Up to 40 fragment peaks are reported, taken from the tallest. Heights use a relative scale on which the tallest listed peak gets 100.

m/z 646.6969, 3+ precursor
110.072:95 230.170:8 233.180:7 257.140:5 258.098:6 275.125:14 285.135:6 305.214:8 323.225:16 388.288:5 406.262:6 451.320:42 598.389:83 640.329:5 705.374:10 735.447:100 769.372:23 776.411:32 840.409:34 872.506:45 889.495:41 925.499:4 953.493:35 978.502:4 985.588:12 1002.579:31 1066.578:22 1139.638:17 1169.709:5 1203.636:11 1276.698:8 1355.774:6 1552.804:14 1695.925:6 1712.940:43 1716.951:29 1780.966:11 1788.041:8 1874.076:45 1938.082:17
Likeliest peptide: [TMTpro]-TSM[Oxidation]EALIHHFK[TMTpro] 99%
Mods: a TMTpro tag on the N-terminus, oxidation on M3 and a TMTpro tag on K11
Mass error: -0.1 ppm
Intensity explained: 77%
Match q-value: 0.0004
Protein's organism: Python bivittatus
Peak identities:
imm(H) 110.072
HF-CO internal 257.140
HH internal 275.125
HF internal 285.135
cleaved tag 305.214
b1 406.262
y1 451.320
y2 598.389
b3 640.329
b4-CH4SO 705.374
y3 735.447
b4 769.372
b5-CH4SO 776.411
b5 840.409
y4 872.506
b6-CH4SO 889.495
a6 925.499
b6 953.493
y5 985.588
b7-CH4SO 1002.579
b7 1066.578
b8-CH4SO 1139.638
y7 1169.709
b8 1203.636
b9-CH4SO 1276.698
precursor 1938.082

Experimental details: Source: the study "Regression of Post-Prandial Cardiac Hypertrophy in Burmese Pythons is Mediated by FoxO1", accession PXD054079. Sample source (organism): Python bivittatus. The sample: material: heart ventricle tissue; mixed: pooled feeding timepoints (TMT multiplex). Digestion was done with trypsin. MS used: Q Exactive HF-X. Multiply charged fragments may be listed at their singly charged m/z, since the data were charge-deconvoluted.